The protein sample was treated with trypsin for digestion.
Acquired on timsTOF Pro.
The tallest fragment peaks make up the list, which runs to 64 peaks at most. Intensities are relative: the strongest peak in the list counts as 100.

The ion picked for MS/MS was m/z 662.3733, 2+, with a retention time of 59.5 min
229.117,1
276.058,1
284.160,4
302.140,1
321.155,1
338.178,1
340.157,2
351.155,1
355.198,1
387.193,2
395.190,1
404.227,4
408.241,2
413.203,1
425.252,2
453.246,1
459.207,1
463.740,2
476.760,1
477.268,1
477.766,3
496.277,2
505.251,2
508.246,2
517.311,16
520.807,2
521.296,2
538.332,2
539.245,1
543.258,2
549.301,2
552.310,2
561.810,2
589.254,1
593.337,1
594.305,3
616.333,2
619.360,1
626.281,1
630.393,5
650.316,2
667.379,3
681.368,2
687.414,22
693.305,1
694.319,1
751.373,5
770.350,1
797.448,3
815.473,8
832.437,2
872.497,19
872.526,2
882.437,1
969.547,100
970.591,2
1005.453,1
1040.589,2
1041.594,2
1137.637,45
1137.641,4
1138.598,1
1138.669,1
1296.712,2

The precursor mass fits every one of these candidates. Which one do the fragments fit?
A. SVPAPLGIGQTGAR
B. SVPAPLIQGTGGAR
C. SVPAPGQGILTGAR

The peptide is SVPAPGQGILTGAR (C). Ion types: b and y; matched: 7 for A, 6 for B and 12 for C.

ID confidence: high
Ion assignments: 284.160 b3, 355.198 b4, 387.193 y4-NH3, 404.227 y4, 408.241 y8++, 453.246 int. PGQGI, 476.760 y10-NH3++, 517.311 y5, 630.393 y6, 687.414 y7, 815.473 y8, 872.497 y9, 969.547 y10, 1040.589 y11, 1041.594 y11 M+1, 1137.637 y12